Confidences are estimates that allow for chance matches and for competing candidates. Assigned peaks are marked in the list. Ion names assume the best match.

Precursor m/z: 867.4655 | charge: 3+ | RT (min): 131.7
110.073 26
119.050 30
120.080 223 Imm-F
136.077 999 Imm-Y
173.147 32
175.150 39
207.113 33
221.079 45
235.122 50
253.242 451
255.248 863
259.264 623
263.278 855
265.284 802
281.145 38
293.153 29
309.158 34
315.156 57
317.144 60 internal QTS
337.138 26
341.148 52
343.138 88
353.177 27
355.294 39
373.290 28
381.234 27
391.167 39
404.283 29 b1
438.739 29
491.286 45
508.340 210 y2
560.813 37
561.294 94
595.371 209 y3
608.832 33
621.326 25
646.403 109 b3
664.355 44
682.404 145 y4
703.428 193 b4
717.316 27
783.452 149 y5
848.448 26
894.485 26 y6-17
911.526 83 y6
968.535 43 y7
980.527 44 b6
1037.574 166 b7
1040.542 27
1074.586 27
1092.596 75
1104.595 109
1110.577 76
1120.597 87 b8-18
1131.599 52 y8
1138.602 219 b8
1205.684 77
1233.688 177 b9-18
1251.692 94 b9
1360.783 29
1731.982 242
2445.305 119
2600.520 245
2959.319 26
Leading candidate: [+304.2071]-VLEGYNGTIFAYGQTSSGK[+304.2071]
Assignment confidence: confident
Elemental formula: C105[13C]14H184N24[15N]4O36; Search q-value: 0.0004; Neutral mass: 2599.375 Da; Termini: one end was not made by the enzyme; Order taken from the database: L2-E3, Y5-N6, F10-A11, G18-K19

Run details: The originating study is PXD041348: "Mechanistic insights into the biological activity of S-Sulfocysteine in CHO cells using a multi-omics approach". This one is from Cricetulus griseus. Recorded for this sample: run type: fraction series; strain: CHO-K1 GS; material: cells; extract: tryptic peptides, high pH reversed-phase fraction; fraction: fraction 4. The peptides come from proteins digested with trypsin. Recorded on timsTOF Pro.